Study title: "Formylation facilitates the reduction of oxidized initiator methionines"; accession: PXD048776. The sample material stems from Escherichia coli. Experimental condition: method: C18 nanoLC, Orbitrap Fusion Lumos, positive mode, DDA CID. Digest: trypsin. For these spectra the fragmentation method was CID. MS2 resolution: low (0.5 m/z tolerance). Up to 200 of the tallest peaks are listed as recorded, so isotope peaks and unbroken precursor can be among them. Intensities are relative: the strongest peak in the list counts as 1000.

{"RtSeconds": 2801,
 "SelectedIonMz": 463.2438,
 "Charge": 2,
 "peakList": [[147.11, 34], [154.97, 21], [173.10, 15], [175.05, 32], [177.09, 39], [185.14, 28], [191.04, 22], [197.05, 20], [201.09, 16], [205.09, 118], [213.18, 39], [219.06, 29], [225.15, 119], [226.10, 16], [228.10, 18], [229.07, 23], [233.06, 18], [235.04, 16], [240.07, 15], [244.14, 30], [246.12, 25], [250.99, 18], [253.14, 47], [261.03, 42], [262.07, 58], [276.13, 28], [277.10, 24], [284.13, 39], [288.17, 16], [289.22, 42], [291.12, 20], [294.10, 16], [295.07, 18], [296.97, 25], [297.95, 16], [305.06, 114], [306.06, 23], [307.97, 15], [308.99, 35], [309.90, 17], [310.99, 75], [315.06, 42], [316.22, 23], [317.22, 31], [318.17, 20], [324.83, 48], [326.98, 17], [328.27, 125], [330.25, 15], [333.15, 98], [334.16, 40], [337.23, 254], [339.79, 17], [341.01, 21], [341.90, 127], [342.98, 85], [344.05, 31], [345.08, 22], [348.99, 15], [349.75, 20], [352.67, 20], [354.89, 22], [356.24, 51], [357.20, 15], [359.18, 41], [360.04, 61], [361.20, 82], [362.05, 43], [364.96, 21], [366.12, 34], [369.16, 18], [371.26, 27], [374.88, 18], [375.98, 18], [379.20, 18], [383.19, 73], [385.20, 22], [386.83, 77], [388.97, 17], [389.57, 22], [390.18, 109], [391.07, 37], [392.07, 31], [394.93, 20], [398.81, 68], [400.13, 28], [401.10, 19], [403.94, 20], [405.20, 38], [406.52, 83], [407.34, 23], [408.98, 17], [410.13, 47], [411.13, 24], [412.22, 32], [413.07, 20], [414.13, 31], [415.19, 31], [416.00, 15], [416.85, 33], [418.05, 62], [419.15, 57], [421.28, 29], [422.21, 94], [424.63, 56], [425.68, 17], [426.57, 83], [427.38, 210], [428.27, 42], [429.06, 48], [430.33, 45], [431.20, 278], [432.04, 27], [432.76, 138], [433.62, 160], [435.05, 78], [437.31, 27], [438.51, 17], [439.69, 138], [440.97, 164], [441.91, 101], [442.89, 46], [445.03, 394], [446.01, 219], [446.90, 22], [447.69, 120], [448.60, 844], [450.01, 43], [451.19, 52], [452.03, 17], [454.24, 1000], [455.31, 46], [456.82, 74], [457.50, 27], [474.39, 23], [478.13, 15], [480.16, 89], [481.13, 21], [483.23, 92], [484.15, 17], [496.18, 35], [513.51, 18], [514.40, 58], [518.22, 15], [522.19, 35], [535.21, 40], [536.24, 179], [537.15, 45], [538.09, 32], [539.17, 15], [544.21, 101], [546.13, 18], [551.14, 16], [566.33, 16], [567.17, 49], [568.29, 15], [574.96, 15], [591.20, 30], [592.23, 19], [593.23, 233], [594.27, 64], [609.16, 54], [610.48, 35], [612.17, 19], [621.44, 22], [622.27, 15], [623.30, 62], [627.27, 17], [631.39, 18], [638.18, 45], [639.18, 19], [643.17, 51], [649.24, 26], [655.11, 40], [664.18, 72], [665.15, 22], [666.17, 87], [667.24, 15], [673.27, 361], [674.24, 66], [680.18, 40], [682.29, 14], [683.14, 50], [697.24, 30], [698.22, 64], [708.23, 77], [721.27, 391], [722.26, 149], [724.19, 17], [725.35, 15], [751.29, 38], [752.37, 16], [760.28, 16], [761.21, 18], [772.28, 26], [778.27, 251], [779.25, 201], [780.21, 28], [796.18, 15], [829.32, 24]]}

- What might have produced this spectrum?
  FGGALM[Dioxidation]AVK
Conf.: 90%

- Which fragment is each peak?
  454.24 is precursor-H2O^2+; 721.27 is y7; 778.27 is y8; 593.23 is y5; 722.26 is y7 isotope; 205.09 is b2; 305.06 is a4; 333.15 is b4 or y6^2+; 480.16 is y4; 361.20 is y7^2+; 594.27 is y5 isotope; 262.07 is b3; 609.16 is b6; 315.06 is b4-H2O; 680.18 is b7; 591.20 is b6-H2O; 246.12 is y2; 481.13 is y4 isotope

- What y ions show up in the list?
  y2, y4, y5, y7 and y8.

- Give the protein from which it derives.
  USG-1 protein (usg, P08390), residues 318 to 326.

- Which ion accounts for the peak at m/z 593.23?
  That's y5 at m/z 593.23, in other words the last 5 residues (LMAVK), charge 1+.

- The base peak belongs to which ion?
  At m/z 454.24 the ion is precursor-H2O^2+, which denotes the whole peptide after loss of water.